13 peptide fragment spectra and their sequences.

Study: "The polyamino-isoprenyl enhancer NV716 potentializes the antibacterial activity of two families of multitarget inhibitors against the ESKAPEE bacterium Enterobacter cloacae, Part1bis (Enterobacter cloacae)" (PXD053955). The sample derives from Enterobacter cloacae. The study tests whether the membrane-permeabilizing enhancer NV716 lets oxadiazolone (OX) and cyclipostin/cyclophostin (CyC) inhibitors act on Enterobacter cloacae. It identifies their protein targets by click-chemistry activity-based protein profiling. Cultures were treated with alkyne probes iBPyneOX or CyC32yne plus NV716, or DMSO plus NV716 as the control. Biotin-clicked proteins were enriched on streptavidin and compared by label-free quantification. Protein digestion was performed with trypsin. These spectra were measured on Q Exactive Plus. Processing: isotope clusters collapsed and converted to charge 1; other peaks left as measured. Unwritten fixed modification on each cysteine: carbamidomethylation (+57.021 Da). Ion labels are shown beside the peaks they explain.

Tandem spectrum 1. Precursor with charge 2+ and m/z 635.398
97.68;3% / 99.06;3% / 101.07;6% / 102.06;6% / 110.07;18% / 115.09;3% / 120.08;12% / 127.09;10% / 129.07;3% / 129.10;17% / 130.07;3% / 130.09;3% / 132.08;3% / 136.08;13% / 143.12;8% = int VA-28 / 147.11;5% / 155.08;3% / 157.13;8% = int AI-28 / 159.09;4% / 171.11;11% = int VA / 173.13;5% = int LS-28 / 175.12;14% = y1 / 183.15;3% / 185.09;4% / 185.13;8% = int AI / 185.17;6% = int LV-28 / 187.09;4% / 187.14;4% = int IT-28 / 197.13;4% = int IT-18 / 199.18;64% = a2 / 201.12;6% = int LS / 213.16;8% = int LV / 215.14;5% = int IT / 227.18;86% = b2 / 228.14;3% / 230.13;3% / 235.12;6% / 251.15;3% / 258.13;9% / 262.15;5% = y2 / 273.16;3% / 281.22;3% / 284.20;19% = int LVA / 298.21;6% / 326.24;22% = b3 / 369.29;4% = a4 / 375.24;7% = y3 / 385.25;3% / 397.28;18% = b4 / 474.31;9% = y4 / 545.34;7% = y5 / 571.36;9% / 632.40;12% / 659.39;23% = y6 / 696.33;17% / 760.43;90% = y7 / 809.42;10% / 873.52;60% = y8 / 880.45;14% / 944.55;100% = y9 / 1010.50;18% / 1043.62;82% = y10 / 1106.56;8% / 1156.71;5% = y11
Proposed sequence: ILVAITNAVLSR, probability 0.99

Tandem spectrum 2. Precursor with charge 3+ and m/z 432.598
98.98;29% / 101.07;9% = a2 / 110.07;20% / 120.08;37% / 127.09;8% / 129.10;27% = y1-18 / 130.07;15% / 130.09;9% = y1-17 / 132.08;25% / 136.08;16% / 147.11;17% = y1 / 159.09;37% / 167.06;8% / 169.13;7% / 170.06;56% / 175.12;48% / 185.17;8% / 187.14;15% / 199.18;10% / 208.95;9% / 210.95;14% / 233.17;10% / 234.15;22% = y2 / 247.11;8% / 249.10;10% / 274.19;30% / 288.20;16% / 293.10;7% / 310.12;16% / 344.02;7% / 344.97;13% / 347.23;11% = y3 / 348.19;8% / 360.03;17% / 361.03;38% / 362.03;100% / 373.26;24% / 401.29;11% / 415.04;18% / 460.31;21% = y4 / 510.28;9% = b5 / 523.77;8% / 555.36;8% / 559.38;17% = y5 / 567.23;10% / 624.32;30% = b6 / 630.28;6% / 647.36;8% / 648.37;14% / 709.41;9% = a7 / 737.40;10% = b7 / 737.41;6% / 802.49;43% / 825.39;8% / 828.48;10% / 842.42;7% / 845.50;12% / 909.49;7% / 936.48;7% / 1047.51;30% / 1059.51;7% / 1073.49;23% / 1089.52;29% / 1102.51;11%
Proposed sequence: GARPQNLVLLSK, probability 0.90

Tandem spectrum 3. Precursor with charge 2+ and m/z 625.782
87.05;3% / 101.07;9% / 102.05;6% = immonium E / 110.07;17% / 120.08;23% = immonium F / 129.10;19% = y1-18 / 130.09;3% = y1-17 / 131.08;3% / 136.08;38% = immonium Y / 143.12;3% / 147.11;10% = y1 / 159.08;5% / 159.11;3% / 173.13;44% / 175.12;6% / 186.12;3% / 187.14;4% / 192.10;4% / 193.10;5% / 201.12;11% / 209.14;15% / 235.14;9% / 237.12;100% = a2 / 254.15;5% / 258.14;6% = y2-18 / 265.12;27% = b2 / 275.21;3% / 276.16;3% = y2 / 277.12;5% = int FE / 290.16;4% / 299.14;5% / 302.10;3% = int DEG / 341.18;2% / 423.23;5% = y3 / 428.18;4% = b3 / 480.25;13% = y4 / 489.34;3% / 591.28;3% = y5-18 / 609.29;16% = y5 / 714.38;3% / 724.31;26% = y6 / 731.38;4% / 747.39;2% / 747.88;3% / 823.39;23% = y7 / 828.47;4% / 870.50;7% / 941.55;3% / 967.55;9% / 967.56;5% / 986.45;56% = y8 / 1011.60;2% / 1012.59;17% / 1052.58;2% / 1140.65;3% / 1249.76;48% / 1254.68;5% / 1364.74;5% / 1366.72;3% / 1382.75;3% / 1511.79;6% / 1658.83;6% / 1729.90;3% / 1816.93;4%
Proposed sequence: TYYVDEGFEK, probability 0.99

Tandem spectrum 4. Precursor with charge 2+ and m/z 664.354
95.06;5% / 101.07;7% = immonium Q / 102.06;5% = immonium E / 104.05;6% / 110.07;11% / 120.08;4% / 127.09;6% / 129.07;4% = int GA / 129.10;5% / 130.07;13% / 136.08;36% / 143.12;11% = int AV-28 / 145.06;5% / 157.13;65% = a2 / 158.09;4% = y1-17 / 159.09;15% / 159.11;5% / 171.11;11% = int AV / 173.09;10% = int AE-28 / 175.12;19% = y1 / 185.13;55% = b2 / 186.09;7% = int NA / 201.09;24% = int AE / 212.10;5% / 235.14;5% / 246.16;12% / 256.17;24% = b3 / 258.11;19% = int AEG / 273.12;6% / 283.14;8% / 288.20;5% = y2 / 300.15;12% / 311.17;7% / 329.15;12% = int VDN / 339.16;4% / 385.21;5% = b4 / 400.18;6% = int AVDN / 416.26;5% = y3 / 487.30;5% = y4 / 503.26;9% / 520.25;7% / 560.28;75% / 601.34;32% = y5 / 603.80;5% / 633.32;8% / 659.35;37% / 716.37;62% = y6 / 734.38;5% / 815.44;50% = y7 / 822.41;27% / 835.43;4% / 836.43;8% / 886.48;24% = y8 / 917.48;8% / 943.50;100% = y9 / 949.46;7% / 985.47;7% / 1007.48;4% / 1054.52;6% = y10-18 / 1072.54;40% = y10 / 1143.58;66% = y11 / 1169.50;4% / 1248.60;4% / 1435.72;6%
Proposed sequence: AIAEGAVDNAQLR, probability 0.99

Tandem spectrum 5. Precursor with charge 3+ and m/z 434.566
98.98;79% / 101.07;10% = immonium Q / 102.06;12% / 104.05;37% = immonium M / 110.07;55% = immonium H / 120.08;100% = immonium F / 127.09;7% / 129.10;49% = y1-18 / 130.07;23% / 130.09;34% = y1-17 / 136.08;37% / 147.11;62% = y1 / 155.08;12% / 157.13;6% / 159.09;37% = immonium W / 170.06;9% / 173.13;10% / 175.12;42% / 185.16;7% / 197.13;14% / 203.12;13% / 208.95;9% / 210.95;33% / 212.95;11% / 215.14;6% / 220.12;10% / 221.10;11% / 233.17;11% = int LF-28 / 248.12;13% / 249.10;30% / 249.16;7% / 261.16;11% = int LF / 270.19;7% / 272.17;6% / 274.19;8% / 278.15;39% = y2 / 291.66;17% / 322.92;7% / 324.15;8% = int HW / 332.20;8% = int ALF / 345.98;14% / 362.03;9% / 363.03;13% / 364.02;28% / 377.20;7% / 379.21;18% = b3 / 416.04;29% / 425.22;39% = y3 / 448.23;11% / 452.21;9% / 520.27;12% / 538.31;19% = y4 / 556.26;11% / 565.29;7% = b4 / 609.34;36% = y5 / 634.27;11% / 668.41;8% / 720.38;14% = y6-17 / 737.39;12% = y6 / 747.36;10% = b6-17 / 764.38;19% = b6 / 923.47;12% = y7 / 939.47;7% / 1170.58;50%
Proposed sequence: LQHWQALFMK, probability 0.99

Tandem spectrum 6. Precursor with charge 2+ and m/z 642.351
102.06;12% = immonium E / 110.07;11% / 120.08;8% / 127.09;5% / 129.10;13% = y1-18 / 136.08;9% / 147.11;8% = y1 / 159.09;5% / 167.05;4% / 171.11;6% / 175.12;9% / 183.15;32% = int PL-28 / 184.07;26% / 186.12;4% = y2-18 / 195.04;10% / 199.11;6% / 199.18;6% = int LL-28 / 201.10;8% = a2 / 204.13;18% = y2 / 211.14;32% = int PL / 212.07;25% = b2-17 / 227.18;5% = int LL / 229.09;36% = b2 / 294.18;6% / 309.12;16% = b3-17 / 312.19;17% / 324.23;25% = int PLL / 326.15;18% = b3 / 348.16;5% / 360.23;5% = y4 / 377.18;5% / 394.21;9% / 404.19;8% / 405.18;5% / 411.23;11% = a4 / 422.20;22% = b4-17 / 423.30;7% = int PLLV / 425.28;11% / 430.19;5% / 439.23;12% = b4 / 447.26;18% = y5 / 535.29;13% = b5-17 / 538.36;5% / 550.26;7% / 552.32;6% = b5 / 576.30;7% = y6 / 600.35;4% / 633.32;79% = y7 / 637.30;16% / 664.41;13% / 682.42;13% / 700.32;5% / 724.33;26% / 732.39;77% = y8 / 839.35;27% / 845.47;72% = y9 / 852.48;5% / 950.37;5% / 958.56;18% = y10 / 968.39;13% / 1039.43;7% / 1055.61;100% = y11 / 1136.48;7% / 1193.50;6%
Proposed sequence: NNPLLVGESGVGK, probability 0.99

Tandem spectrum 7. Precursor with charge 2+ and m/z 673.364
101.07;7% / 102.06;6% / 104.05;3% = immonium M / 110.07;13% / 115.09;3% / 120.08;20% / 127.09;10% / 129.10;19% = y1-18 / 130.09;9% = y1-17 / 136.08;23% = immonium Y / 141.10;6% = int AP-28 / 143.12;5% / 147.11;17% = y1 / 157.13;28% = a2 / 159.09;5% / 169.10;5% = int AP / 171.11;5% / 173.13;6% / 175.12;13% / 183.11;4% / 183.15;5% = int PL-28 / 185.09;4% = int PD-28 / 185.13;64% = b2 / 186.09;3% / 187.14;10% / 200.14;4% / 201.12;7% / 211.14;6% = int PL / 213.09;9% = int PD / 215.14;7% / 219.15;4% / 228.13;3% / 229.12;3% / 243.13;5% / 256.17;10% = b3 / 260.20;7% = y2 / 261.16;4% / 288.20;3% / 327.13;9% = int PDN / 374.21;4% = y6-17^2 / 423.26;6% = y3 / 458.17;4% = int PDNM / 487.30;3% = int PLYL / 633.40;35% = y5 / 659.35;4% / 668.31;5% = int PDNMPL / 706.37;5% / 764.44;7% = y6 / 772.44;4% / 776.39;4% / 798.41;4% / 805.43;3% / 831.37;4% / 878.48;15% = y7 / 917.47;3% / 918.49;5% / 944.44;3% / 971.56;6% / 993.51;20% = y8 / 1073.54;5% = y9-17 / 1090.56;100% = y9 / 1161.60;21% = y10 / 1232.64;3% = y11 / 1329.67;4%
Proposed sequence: IAAPDNMPLYLK, probability 0.99

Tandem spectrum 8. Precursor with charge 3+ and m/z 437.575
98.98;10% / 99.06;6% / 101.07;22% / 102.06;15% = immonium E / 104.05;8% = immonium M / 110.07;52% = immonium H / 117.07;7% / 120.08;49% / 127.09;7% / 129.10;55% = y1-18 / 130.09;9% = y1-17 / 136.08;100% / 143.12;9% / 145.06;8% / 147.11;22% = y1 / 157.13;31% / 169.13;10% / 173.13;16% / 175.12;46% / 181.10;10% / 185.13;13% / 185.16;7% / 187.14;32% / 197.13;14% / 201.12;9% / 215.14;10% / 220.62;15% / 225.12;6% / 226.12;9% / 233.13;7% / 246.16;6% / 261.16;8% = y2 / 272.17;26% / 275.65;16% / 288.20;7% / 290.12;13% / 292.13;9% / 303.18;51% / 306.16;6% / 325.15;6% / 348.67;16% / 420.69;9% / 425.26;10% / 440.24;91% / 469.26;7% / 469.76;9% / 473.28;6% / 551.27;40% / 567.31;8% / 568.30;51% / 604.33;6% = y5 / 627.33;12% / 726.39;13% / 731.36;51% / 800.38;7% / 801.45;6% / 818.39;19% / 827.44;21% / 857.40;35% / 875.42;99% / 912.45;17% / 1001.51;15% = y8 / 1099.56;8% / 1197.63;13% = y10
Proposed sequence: IPVHM[+15.9949]IETINK, probability 0.90

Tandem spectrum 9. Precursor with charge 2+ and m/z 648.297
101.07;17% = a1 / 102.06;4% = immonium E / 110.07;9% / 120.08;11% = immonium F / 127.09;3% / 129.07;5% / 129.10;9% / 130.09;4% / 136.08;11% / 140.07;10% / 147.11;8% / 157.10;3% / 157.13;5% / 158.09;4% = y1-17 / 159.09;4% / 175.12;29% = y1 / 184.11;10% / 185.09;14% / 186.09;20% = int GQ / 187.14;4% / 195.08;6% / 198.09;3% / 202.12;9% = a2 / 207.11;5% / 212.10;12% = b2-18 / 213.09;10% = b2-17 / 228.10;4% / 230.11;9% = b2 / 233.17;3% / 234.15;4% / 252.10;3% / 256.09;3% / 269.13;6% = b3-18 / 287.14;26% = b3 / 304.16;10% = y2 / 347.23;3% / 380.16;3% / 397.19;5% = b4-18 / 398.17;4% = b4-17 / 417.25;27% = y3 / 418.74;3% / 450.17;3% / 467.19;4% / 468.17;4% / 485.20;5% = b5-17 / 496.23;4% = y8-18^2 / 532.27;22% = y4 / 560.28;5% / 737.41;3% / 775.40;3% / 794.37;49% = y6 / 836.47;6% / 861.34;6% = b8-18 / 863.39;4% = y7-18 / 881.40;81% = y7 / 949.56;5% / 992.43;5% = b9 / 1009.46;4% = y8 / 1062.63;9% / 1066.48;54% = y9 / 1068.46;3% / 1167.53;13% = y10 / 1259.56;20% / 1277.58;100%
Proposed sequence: QTGQSFDDLER, probability 0.99

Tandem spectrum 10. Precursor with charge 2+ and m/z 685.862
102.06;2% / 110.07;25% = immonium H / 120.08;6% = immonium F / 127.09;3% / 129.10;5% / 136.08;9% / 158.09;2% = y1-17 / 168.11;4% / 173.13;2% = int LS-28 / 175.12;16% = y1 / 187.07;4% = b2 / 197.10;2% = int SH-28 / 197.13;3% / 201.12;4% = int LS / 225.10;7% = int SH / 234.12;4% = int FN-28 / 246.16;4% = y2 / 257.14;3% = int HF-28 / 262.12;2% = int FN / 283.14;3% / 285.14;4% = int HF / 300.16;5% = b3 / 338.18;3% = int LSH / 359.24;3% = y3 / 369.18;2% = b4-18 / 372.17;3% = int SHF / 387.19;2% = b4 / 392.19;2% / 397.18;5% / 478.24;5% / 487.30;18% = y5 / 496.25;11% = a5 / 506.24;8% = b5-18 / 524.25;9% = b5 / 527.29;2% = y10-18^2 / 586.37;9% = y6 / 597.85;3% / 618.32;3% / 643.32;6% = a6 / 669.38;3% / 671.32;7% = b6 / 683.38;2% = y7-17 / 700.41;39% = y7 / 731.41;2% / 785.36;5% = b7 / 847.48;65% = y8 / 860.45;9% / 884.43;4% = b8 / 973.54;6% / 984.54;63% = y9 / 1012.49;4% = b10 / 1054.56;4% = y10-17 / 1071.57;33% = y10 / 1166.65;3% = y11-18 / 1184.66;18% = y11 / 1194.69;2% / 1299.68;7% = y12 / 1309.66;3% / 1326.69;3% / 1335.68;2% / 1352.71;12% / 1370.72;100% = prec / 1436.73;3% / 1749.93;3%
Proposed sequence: ADLSHFNVGAIAR, probability 0.99

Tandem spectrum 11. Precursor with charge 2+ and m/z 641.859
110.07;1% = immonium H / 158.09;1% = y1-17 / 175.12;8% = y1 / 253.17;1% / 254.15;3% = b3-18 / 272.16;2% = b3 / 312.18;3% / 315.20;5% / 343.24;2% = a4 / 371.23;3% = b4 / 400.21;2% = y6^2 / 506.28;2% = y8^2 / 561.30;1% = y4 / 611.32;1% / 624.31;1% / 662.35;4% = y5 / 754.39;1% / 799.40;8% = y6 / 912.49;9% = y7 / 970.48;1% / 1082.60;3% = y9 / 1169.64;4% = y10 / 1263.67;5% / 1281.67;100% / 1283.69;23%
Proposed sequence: ISAVIHTEKER, probability 0.99

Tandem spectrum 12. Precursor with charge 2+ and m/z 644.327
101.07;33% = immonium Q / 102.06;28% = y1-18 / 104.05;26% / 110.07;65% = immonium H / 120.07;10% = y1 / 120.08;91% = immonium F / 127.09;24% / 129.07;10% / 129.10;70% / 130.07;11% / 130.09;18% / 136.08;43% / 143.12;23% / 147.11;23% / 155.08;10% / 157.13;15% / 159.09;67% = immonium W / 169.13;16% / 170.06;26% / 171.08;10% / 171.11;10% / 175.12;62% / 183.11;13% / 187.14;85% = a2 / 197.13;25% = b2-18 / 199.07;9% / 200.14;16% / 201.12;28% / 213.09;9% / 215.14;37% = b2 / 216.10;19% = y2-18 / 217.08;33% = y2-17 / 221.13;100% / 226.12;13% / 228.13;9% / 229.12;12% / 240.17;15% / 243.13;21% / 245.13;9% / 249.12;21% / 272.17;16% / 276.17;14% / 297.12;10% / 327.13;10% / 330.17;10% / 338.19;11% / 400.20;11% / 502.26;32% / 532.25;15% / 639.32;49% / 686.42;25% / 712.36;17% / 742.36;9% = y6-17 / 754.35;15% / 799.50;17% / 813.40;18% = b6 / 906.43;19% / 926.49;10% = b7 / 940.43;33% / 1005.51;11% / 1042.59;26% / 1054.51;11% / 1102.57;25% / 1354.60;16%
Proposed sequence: TLWQHFLQNT, probability 0.90

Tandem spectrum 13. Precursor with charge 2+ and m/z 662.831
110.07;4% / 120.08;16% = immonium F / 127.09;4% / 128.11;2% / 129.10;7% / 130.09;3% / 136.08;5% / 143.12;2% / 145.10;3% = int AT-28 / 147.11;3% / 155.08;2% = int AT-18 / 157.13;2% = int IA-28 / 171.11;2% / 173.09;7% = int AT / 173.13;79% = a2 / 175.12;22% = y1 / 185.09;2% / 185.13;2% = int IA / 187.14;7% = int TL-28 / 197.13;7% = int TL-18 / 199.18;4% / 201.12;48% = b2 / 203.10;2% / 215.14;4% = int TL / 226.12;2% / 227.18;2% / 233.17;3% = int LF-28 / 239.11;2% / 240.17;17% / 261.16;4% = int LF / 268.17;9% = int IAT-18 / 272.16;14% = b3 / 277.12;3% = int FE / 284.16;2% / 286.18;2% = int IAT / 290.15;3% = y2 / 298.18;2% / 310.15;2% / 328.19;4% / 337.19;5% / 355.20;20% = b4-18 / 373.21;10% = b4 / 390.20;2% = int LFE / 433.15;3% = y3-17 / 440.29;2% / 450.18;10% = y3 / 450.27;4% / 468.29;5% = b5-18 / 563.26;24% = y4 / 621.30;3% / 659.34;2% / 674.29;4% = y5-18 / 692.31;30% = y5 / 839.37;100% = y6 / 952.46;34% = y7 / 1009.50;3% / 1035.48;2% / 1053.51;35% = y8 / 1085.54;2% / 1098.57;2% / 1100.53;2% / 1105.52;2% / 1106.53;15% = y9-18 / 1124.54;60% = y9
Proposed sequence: SIATLFELCDR, probability 0.99